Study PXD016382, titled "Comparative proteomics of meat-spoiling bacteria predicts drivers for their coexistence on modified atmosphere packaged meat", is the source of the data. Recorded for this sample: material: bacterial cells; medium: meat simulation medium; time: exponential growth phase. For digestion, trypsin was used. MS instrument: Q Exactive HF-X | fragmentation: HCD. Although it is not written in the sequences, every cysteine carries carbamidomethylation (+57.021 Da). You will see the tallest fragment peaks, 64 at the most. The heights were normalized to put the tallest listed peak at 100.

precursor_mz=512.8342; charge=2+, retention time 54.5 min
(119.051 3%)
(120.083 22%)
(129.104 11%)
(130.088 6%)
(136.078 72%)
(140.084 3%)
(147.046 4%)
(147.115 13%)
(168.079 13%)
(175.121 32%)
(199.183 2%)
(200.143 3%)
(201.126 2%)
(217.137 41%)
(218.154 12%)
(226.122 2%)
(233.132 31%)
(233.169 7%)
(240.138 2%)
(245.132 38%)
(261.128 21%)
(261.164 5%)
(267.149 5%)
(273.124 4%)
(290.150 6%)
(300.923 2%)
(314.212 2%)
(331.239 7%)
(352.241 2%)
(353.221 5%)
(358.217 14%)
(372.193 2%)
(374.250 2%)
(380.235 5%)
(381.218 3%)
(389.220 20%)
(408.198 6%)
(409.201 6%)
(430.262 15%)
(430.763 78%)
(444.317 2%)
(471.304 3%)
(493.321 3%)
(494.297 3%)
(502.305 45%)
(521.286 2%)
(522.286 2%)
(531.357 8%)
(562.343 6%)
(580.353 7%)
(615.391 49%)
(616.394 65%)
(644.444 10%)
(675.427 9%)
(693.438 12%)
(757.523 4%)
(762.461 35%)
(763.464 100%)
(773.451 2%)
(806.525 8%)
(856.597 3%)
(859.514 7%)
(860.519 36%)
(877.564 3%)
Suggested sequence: [Gln->pyro-Glu]-QGVILSIIAK
Probability: 0.90
Modifications: cyclisation to pyroglutamate on the N-terminus
Elemental formula: C48H85N11O13
Calculated monoisotopic mass: 1023.6328 Da
Intensity explained: 10%
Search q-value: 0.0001
Protein match: Large ribosomal subunit protein uL24 (rplX, A0A1D2JVC5)
Residues: 20-29
Measured neutral mass: 1023.654 Da
Residues the ladder does not order: Q1-G2, S6-I7
Annotated peaks:
(119.051 3%) "unassigned"
(120.083 22%) "unassigned"
(129.104 11%) "y1-H2O"
(130.088 6%) "y1-NH3"
(136.078 72%) "unassigned"
(140.084 3%) "unassigned"
(147.046 4%) "unassigned"
(147.115 13%) "y1"
(168.079 13%) "unassigned"
(175.121 32%) "unassigned"
(199.183 2%) "unassigned"
(200.143 3%) "y2-H2O"
(201.126 2%) "y2-NH3"
(217.137 41%) "unassigned"
(218.154 12%) "y2"
(226.122 2%) "unassigned"
(233.132 31%) "unassigned"
(233.169 7%) "unassigned"
(240.138 2%) "a3"
(245.132 38%) "unassigned"
(261.128 21%) "unassigned"
(261.164 5%) "unassigned"
(267.149 5%) "unassigned"
(273.124 4%) "unassigned"
(290.150 6%) "unassigned"
(300.923 2%) "unassigned"
(314.212 2%) "y3-NH3"
(331.239 7%) "y3"
(352.241 2%) "unassigned"
(353.221 5%) "a4"
(358.217 14%) "unassigned"
(372.193 2%) "unassigned"
(374.250 2%) "unassigned"
(380.235 5%) "unassigned"
(381.218 3%) "b4"
(389.220 20%) "unassigned"
(408.198 6%) "unassigned"
(409.201 6%) "unassigned"
(430.262 15%) "unassigned"
(430.763 78%) "unassigned"
(444.317 2%) "unassigned"
(471.304 3%) "unassigned"
(493.321 3%) "unassigned"
(494.297 3%) "unassigned"
(502.305 45%) "unassigned"
(521.286 2%) "unassigned"
(522.286 2%) "unassigned"
(531.357 8%) "y5"
(562.343 6%) "unassigned"
(580.353 7%) "unassigned"
(615.391 49%) "unassigned"
(616.394 65%) "unassigned"
(644.444 10%) "y6"
(675.427 9%) "unassigned"
(693.438 12%) "unassigned"
(757.523 4%) "y7"
(762.461 35%) "unassigned"
(763.464 100%) "unassigned"
(773.451 2%) "unassigned"
(806.525 8%) "unassigned"
(856.597 3%) "y8"
(859.514 7%) "unassigned"
(860.519 36%) "unassigned"
(877.564 3%) "unassigned"
Probably mixed in: YPFLLVDR (2+, m/z 511.80): y1 175.12, b2 261.13, y2 290.15, y3 389.22, b3 408.20, y4 502.31, b4 521.29, y5 615.39, y6 762.46, y7 859.51